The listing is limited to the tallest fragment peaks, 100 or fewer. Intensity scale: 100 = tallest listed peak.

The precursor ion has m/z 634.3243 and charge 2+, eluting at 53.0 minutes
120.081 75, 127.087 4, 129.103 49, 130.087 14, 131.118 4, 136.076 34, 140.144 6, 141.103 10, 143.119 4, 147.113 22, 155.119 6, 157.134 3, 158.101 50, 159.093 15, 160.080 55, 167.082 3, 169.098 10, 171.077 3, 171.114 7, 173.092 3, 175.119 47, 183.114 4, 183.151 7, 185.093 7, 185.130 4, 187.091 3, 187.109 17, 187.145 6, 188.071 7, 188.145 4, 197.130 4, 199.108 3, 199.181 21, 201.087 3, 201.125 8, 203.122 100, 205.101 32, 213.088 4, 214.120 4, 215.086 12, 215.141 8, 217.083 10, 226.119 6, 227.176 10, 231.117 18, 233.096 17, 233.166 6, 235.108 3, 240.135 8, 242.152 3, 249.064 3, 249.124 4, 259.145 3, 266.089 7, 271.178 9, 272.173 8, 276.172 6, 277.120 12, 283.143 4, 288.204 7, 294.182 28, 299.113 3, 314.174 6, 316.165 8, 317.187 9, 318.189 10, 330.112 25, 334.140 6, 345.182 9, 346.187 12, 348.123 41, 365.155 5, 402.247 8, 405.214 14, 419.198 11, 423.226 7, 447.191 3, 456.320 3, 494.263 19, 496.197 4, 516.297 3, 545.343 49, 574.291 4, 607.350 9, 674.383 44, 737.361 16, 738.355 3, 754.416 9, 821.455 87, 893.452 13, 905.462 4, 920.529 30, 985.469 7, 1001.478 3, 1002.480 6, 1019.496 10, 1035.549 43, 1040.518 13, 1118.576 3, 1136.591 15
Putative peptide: MTDVFEGSIIR
ID confidence: 99%
Modified residues: none | Mass error: +4.9 ppm | Bond coverage: 8 of 10 | Protein match: Exosome RNA helicase MTR4 (MTREX, P42285) | Protein positions: 985-995 | Organism: Homo sapiens | Measured neutral mass: 1266.634 Da | Residues whose order the peaks leave open: G7-I9
Ions assigned:
* 175.119 = y1
* 288.204 = y2
* 545.343 = y5
* 674.383 = y6
* 821.455 = y7
* 920.529 = y8
* 1035.549 = y9
* 1136.591 = y10
* 233.096 = b2
* 348.123 = b3
* 447.191 = b4
* 271.178 = y2-NH3
* 1118.576 = y10-H2O
* 215.086 = b2-H2O
* 330.112 = b3-H2O
* 205.101 = a2
* 419.198 = a4
* 334.140 = internal FEG
* 120.081 = immonium F

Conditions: The sample under study is from Homo sapiens. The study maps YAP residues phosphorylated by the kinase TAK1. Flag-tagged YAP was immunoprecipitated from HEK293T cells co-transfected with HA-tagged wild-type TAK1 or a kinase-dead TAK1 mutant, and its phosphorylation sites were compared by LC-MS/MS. Sample details: strain: HEK293T; material: cells; genotype: Flag-YAP with HA-TAK1 overexpression; extract: anti-Flag immunoprecipitate (YAP). Proteins were subjected to digestion with trypsin. Instrument and fragmentation method: LTQ Orbitrap Elite, HCD.